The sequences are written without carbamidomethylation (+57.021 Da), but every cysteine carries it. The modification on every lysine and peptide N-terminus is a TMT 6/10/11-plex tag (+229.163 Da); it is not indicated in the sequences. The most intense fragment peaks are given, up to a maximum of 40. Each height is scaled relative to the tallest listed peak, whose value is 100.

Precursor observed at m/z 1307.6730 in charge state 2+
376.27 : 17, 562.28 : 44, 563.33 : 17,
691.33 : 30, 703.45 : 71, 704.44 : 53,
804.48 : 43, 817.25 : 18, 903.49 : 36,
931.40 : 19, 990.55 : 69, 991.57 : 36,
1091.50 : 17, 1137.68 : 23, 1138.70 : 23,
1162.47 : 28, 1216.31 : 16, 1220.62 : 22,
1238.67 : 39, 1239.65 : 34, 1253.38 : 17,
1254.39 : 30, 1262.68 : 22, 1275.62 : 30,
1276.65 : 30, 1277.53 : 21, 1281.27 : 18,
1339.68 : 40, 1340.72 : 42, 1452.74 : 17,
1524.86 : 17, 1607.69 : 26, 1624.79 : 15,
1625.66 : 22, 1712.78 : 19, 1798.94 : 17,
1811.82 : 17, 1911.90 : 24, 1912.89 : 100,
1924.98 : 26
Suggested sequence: SASLDNGGCALTTFSVLEGEK 0.99
Formula: C106[13C]8H186N26[15N]2O39S; Theoretical neutral mass: 2613.3362 Da; Backbone bonds with an ion: 14 of 20; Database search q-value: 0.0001; Protein: Sterol O-acyltransferase 1 (SOAT1, P35610); Position in protein: 84-104; Species: Homo sapiens; Stretches of unproven order: S1-D5, G19-E20
Assigned peaks: {"y1": 376.27, "y3": 562.28, "y3 isotope": 563.33, "y4": 691.33, "b5": 703.45, "y5": 804.48, "b6": 817.25, "y6": 903.49, "b8": 931.40, "y7": 990.55, "y7 isotope": 991.57, "b9": 1091.50, "y8": 1137.68, "b10": 1162.47, "y9-18": 1220.62, "y9": 1238.67, "y9 isotope": 1239.65, "b11": 1275.62, "b11 isotope": 1276.65, "y10": 1339.68, "y10 isotope": 1340.72, "y11": 1452.74, "b14-17": 1607.69, "b14": 1624.79, "y16": 1911.90}

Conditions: The biological material was derived from Homo sapiens. Conditions of this sample: fraction: 5. Digestion of the proteins employed trypsin. Instrument = Orbitrap Fusion Lumos; fragmentation = CID. Expect fragment mass errors of up to 0.5 m/z.